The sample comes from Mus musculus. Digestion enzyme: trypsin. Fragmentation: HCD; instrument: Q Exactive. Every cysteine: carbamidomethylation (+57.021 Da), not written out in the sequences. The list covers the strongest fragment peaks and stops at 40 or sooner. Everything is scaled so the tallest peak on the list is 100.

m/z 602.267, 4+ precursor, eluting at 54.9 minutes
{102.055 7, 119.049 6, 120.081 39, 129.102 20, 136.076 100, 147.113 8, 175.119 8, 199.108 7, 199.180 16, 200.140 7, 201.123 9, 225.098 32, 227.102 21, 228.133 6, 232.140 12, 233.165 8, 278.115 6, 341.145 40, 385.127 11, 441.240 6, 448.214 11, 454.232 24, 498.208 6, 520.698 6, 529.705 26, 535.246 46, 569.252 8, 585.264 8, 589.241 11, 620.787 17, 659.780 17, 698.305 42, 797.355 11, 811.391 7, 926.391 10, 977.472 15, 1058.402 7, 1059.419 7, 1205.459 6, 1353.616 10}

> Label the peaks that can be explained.
y(1) +R: 175.12
y(2) +G: 232.14
y(4) +SE: 448.21
y(5) +S: 535.25
y(6) +Y: 698.31
y(7) +L: 811.39
b(8): 1058.40
b(8)²⁺: 529.71
b(9) +F: 1205.46
b(10)²⁺ +L: 659.78
y(6)-NH3²⁺: 341.15
b(8)-H2O²⁺: 520.70
int. NL-CO: 200.14
int. NL: 228.13
int. YN: 278.12
imm(E): 102.06
imm(F): 120.08
imm(Y): 136.08

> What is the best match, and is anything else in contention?
CHEHYTTEFLYNLYSSEGR (0.99)

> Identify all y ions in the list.
y1, y2, y4, y5, y6 and y7.

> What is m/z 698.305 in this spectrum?
m/z 698.305 is assigned as y(6), that is, the last 6 residues (YSSEGR), charge 1+.